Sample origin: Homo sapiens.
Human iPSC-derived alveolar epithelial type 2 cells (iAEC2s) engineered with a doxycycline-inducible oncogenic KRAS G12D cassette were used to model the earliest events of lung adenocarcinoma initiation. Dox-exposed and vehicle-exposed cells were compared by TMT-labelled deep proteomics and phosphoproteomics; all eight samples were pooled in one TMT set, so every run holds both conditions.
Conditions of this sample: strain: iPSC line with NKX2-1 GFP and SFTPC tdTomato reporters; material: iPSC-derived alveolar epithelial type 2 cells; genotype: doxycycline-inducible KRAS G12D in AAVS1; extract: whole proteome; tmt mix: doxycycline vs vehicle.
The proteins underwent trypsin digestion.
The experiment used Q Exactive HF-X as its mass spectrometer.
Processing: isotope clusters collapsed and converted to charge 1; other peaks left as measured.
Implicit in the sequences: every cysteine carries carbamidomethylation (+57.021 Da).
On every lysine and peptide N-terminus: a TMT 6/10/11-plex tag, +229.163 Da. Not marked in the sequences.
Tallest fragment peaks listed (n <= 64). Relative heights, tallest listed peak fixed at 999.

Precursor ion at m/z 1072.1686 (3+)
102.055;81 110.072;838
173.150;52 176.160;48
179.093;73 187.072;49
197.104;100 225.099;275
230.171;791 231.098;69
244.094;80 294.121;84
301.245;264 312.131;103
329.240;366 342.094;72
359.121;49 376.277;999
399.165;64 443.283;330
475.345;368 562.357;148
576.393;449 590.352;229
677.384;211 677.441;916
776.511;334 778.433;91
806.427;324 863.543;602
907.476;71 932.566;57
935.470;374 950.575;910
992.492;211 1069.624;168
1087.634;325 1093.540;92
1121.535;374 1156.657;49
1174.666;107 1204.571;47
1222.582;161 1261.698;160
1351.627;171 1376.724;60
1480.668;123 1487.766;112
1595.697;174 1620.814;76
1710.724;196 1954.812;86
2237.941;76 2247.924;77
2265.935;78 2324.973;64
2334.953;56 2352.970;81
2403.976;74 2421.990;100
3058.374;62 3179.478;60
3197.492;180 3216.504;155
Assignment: VNFSEEGETEEDDQDSSHSSVTTVK (prob. 0.99)
Modified residues: only the fixed ones | Chemical formula: C127[13C]8H210N32[15N]2O56 | Precursor error: +0.0 ppm | Intensity explained: 91% | Backbone bonds with an ion: 24 of 24 | Protein match: Torsin-1A-interacting protein 1 (TOR1AIP1, Q5JTV8) | Species: Homo sapiens | Order not shown by the fragments: none
Peaks accounted for: {"102.06": "Imm-E", "110.07": "Imm-H", "187.07": "int. EG", "197.10": "int. SH-CO", "225.10": "int. SH", "230.17": "whole tag", "231.10": "int. ET", "244.09": "int. DQ", "294.12": "int. SSH-H2O", "301.25": "a1", "312.13": "int. SSH", "329.24": "b1", "359.12": "int. DDQ", "376.28": "y1", "399.17": "int. SSHS", "443.28": "b2", "475.35": "y2", "562.36": "a3", "576.39": "y3", "590.35": "b3", "677.38": "b4", "677.44": "y4", "776.51": "y5", "778.43": "a5", "806.43": "b5", "863.54": "y6", "907.48": "a6", "932.57": "y7-H2O", "935.47": "b6", "950.58": "y7", "992.49": "b7", "1069.62": "y8-H2O", "1087.63": "y8", "1093.54": "a8", "1121.54": "b8", "1156.66": "y9-H2O", "1174.67": "y9", "1204.57": "b9-H2O", "1222.58": "b9", "1261.70": "y10", "1351.63": "b10", "1376.72": "y11", "1480.67": "b11", "1487.77": "y12-NH3", "1595.70": "b12", "1710.72": "b13", "2247.92": "b18-NH3", "2334.95": "b19-NH3", "2421.99": "b20-NH3"}